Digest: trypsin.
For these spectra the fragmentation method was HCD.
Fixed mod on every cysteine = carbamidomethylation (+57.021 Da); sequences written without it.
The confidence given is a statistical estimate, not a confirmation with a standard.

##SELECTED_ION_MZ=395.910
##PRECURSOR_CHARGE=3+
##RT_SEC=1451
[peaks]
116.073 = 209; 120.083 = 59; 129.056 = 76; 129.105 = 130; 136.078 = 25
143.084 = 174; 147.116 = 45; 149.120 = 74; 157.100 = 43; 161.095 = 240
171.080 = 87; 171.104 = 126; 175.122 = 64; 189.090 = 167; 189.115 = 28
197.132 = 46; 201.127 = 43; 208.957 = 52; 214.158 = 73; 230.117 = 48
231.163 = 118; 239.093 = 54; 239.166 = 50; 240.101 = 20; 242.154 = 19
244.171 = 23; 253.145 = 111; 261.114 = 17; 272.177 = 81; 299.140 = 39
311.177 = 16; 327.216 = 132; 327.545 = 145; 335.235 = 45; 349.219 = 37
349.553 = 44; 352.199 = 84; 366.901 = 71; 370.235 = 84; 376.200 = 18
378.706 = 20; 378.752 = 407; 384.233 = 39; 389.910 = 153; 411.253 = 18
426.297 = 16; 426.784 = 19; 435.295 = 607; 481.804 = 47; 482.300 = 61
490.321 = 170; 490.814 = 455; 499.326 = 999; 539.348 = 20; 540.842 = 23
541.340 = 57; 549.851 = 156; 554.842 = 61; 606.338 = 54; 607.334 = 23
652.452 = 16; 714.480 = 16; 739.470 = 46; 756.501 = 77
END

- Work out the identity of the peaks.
  a2: 161.095
b2-H2O: 171.080
y1: 175.122
b2: 189.090
IS internal: 201.127
QI-CO internal: 214.158
TQ internal: 230.117
QI internal: 242.154
y2: 272.177
b3-H2O: 299.140
y5^2+: 335.235
y9^3+: 366.901
y6-NH3^2+: 370.235
y6^2+: 378.752
prec-H2O^3+: 389.910
y3-NH3: 411.253
y7-NH3^2+: 426.784
y7^2+: 435.295
y8-H2O^2+: 490.321
y8-NH3^2+: 490.814
y8^2+: 499.326
y4-NH3: 539.348
y9-H2O^2+: 540.842
y9-NH3^2+: 541.340
y9^2+: 549.851
y6-NH3: 739.470
y6: 756.501

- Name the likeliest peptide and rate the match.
    STQISLKRPR - secure, 99%